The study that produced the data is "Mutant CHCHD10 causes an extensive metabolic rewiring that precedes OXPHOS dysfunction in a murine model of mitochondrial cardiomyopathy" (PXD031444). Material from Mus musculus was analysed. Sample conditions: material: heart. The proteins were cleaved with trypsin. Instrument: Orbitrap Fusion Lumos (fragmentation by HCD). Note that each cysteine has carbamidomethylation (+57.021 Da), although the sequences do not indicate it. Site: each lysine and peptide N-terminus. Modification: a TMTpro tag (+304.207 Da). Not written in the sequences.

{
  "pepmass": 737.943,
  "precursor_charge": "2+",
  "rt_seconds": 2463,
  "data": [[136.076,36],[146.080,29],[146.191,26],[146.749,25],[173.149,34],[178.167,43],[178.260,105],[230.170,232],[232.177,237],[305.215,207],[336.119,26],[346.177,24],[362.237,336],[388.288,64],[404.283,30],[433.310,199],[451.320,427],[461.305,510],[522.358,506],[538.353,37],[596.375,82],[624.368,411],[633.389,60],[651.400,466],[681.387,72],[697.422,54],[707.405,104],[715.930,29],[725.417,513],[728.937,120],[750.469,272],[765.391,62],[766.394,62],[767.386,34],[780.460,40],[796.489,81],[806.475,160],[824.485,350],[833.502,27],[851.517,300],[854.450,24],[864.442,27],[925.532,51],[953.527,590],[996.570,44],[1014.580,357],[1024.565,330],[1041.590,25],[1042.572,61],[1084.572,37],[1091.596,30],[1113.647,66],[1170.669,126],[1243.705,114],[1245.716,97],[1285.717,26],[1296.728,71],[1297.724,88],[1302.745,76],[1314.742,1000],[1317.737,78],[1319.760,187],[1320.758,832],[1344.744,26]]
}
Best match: GVYTVEAK
Confidence in the match: confident, 99%
Runners-up: -
Theoretical neutral mass: 1473.8688 Da | Share of listed intensity explained: 62% | Bonds covered: 7 of 7 | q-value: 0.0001 | Protein match: Titin (Ttn, A2ASS6) | Residues: 29816-29823
Assigned peaks: 136.076: Y immonium, 305.215: cleaved tag, 362.237: b(1), 433.310: a(2), 451.320: y(1), 461.305: b(2), 522.358: y(2), 596.375: a(3), 624.368: b(3), 633.389: y(3)-H2O, 651.400: y(3), 697.422: a(4), 707.405: b(4)-H2O, 725.417: b(4), 728.937: p-H2O++, 750.469: y(4), 796.489: a(5), 806.475: b(5)-H2O, 824.485: b(5), 833.502: y(5)-H2O, 851.517: y(5), 925.532: a(6), 953.527: b(6), 996.570: y(6)-H2O, 1014.580: y(6), 1024.565: b(7), 1113.647: y(7)